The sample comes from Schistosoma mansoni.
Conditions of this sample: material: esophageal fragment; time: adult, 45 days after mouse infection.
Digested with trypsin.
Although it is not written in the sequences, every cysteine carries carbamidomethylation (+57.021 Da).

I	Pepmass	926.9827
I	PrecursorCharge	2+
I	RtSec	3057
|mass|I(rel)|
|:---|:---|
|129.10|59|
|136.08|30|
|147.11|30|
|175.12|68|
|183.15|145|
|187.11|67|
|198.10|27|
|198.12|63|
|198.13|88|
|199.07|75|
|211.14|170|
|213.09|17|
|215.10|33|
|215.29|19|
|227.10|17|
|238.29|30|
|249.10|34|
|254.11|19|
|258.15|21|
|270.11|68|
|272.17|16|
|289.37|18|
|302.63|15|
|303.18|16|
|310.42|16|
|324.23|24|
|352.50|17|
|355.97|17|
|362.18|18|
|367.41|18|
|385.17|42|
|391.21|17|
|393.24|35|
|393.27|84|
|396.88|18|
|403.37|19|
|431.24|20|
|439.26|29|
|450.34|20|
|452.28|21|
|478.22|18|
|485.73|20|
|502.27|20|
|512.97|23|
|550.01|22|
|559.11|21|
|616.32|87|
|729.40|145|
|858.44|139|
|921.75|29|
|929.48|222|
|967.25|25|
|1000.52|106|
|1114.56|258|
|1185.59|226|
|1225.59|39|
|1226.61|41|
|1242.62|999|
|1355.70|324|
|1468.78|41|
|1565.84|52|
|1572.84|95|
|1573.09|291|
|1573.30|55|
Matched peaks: 175.12 (y1 +R), 303.18 (y2 +Q), 431.24 (y3 +Q), 502.27 (y4 +A), 616.32 (y5 +N), 729.40 (y6 +L), 858.44 (y7 +E), 929.48 (y8 +A), 1000.52 (y9 +A), 1114.56 (y10 +N), 1185.59 (y11 +A), 1242.62 (y12 +G), 1355.70 (y13 +L), 1468.78 (y14 +L), 1565.84 (y15 +P), 385.17 (b4), 1225.59 (y12-NH3), 199.07 (b2-H2O), 270.11 (b3-H2O), 183.15 (int PL-CO), 211.14 (int PL), 324.23 (int PLL), 452.28 (int PLLGA)
Sequences that fit:
- DTAPLLGANAAELNAQQR (confidence 99%)
Calculated monoisotopic mass: 1851.9439 Da; Precursor mass error: +3.8 ppm; Backbone bonds with an ion: 15 of 17; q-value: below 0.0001; Protein: Putative cop9 signalosome complex subunit (A0A3Q0KN54); Protein positions: 272-289; Order taken from the database: D1-A3